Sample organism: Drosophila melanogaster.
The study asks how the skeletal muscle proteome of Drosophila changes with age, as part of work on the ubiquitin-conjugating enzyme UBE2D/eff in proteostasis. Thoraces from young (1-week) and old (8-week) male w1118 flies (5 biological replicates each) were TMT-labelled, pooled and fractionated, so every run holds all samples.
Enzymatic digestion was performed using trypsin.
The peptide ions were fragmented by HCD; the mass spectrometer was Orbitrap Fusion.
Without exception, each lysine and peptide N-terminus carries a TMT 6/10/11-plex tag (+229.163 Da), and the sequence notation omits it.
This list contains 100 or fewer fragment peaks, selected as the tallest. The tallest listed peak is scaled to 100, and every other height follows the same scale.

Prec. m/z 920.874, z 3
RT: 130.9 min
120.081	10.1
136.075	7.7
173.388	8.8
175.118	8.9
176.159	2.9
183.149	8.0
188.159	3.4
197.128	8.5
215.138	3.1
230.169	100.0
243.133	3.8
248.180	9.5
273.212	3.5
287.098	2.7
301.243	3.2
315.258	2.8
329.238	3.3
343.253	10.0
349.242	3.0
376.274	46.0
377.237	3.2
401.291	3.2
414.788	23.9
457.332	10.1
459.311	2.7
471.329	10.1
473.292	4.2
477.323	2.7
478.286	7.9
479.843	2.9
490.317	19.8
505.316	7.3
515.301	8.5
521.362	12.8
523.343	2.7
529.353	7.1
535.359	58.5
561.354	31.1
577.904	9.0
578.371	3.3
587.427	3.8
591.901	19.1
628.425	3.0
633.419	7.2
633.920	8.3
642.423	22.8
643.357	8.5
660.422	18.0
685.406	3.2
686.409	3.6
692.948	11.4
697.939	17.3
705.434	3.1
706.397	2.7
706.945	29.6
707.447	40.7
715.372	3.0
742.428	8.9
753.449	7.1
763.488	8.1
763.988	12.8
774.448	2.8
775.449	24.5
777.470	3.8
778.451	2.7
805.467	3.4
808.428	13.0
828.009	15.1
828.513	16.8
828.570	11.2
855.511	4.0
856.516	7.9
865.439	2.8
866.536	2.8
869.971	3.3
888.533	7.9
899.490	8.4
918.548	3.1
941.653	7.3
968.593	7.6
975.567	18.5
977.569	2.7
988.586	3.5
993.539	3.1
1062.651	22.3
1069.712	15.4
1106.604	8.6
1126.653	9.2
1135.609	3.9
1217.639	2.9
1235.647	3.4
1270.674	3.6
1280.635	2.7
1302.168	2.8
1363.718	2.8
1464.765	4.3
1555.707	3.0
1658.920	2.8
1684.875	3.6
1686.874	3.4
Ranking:
#1 KLQIQITELEMSLDVANK: confident, 99%
Mods: only the fixed ones | Molecular formula: C114[13C]12H217N26[15N]3O36S | Calculated mass: 2759.6075 Da | Intensity explained: 63% | Cleavages seen: 16 of 17 | Protein: Paramyosin, long form (Prm, P35415) | Protein positions: 547-564 | Stretches of unproven order: L2-Q3
Fragment ions: cleaved tag 230.17, b5^2 535.36, y1 376.27, b8^2 isotope 707.45, y3 561.35, b8^2 706.95, y5 775.45, b3^2 414.79, b7^2 642.42, y2 490.32, b6^2 591.90, y7 975.57, y4 660.42, b8-H2O^2 697.94, b10^2 isotope 828.51, b5 1069.71, b10^2 828.01, b9^2 isotope 763.99, b3 828.57, b4^2 471.33, y8 1106.60, int(IT-H2O) 197.13, b7-H2O^2 isotope 633.92, b9^2 763.49, y6 888.53, b4 941.65, b7-H2O^2 633.42, y2-NH3 473.29, b1 587.43, int(EL) 243.13, y9 1235.65, int(IT) 215.14, y9-H2O 1217.64